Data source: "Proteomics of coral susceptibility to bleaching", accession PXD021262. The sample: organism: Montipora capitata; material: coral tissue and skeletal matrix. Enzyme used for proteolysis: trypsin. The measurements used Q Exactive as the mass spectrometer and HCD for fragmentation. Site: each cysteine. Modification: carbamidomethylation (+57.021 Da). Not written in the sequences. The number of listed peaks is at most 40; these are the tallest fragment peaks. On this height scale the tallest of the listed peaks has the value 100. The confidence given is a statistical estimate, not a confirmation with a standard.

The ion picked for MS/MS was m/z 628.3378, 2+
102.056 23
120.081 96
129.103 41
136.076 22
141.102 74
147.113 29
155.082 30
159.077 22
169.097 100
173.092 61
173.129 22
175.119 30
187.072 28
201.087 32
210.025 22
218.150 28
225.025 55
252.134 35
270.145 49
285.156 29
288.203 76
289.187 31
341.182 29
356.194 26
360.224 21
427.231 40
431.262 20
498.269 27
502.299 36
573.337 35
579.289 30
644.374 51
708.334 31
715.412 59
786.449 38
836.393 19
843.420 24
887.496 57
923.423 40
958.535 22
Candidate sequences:
* AEPATAAAAAAAAAK: very high, 98%
PTMs: none
Monoisotopic mass: 1254.6568 Da
Share of listed intensity explained: 45%
Bonds covered: 13 of 14
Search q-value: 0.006
Observed mass: 1254.661 Da
Labelled peaks: immonium E at 102.056, y1-H2O at 129.103, y1 at 147.113, a2 at 173.092, b2 at 201.087, y2 at 218.150, a3 at 270.145, AAAA internal at 285.156, y3 at 289.187, PATA internal at 341.182, y4 at 360.224, y5 at 431.262, y6 at 502.299, y7 at 573.337, y8 at 644.374, y9 at 715.412, y10 at 786.449, y11 at 887.496, y12 at 958.535